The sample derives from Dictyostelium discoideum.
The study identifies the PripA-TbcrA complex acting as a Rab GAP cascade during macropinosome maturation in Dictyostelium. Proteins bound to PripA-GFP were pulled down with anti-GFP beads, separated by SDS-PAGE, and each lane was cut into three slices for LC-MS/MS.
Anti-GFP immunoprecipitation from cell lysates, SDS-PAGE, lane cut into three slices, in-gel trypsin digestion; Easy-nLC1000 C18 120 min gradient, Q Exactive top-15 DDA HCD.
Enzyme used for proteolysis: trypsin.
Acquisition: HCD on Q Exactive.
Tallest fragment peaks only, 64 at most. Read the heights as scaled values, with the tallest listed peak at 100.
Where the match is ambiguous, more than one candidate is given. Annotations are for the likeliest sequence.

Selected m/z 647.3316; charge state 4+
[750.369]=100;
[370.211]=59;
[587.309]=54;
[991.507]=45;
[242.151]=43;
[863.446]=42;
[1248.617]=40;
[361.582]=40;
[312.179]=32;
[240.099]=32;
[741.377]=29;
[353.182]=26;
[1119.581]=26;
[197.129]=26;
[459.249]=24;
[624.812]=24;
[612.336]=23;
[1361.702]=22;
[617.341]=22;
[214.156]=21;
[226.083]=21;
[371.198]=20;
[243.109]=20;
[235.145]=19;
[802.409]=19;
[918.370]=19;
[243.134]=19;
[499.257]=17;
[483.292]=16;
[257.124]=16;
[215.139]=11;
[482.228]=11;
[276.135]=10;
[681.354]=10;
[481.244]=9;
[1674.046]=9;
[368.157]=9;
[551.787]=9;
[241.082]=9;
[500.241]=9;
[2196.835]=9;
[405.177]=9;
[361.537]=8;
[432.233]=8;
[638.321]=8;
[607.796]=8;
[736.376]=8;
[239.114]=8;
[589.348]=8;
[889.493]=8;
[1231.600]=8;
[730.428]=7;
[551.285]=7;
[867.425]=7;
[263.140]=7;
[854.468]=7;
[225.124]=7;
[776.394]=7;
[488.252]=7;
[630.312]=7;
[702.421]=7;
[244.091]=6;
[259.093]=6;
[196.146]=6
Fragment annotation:
750.369,y5
370.211,b3
587.309,y4
991.507,y7
242.151,b2
863.446,y6
1248.617,y9
312.179,y2
741.377,b6
353.182,b3-NH3
1119.581,y8
459.249,y3
624.812,y9(2+)
612.336,b5
1361.702,y10
214.156,a2
226.083,EN-H2O internal
243.109,NQ internal
802.409,y12(2+)
243.134,IE internal
499.257,QQIE internal
483.292,b4
257.124,QQ internal
215.139,IE-CO internal
276.135,QF internal
681.354,y10(2+)
241.082,EE-H2O internal
500.241,QIEE internal
432.233,y6(2+)
736.376,y11-H2O(2+)
1231.600,y9-NH3
854.468,b7
225.124,b2-NH3
244.091,EN internal
259.093,EE internal
Best hit: IQQIEELENQLEQQLYQFHR, 0.99
Modifications: none
Molecular formula: C114H176N32O37
Calculated mass: 2585.2874 Da
Precursor mass error: +3.8 ppm
Intensity explained: 70%
From protein: PH domain-containing protein DDB_G0275795 (DDB_G0275795, Q1ZXL0)
Residues: 710-729
Organism: Dictyostelium discoideum
Observed mass: 2585.297 Da
Order taken from the database: I1-Q2, N9-Q10, H19-R20